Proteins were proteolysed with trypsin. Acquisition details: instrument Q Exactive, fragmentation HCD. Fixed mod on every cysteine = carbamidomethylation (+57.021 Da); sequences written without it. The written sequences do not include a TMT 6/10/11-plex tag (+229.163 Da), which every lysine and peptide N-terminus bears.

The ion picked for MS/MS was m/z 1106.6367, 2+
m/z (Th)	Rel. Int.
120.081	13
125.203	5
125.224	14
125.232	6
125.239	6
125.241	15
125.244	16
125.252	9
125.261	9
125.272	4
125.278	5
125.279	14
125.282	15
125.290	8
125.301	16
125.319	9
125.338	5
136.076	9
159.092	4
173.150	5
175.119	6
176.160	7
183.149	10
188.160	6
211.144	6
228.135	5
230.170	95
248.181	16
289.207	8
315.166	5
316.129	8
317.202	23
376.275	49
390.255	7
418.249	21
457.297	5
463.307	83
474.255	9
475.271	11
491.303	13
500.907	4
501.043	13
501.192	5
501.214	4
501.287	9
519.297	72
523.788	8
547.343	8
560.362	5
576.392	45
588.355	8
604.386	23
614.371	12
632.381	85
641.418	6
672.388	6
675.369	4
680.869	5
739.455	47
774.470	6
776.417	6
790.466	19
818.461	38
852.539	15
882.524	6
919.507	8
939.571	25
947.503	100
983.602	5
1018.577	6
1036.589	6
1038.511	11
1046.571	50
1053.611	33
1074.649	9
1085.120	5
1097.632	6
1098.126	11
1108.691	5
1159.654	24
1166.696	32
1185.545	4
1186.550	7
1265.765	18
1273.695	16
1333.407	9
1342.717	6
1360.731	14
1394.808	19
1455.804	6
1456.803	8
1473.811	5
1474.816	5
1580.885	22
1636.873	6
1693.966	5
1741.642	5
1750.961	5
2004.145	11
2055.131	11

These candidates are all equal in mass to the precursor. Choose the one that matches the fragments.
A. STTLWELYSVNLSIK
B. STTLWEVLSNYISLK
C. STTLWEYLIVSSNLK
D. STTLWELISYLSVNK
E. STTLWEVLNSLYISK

E, sequence STTLWEVLNSLYISK.

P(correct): 99%
Marked peaks:
947.503,b6+
230.170,tag ion
632.381,b4+
463.307,y2+
519.297,b3+
1046.571,b7+
376.275,y1+
739.455,y4+
576.392,y3+
818.461,b5+
1053.611,y7+
1166.696,y8+
939.571,y6+
1159.654,b8+
604.386,a4+
317.202,b1+
1580.885,y11+
418.249,b2+
790.466,a5+
1394.808,y10+
1265.765,y9+
1273.695,b9+
852.539,y5+
1360.731,b10+
491.303,a3+
614.371,b4-H2O+
1098.126,precursor-NH3++
501.287,b3-H2O+
136.076,imm Y
919.507,a6+
1456.803,b11-H2O+ iso1
289.207,a1+
316.129,internal-WE
390.255,a2+
1018.577,a7+
1342.717,b10-H2O+
1455.804,b11-H2O+
1636.873,b12+
1036.589,y7-NH3+
1097.632,precursor-H2O++
1474.816,b11+ iso1
1473.811,b11+
228.135,internal-LN
1693.966,y12+
315.166,internal-LNS
159.092,imm W